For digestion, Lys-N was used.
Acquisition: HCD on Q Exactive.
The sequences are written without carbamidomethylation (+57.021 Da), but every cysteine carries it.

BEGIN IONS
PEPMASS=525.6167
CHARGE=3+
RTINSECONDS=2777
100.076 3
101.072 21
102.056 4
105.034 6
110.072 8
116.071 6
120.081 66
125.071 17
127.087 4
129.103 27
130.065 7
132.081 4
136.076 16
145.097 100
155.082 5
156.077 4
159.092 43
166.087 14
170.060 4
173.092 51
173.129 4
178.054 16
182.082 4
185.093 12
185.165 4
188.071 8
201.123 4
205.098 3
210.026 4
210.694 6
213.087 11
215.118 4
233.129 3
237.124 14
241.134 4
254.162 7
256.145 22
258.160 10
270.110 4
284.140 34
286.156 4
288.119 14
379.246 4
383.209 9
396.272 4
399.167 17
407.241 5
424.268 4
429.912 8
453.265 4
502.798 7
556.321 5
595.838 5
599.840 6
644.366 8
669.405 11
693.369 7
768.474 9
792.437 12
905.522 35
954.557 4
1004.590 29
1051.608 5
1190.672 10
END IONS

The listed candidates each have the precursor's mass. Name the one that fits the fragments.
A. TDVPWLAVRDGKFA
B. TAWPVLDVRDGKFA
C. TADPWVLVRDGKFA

Candidate C. Count of matched b and y ions: 3 for A, 4 for B and 12 for C.

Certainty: 99%
Peak assignments:
120.081  imm. F
145.097  a2
155.082  b2-H2O
159.092  imm. W
173.092  b2
185.093  internal DP-CO
213.087  internal DP
237.124  y2
256.145  internal PW-CO
258.160  internal WV-CO
270.110  b3-H2O
284.140  internal PW
286.156  internal WV
288.119  b3
383.209  internal PWV
399.167  internal DPW
429.912  y11³⁺
453.265  y8²⁺
502.798  y9²⁺
595.838  y10²⁺
644.366  y11²⁺
693.369  y6
792.437  y7
905.522  y8
1004.590  y9
1190.672  y10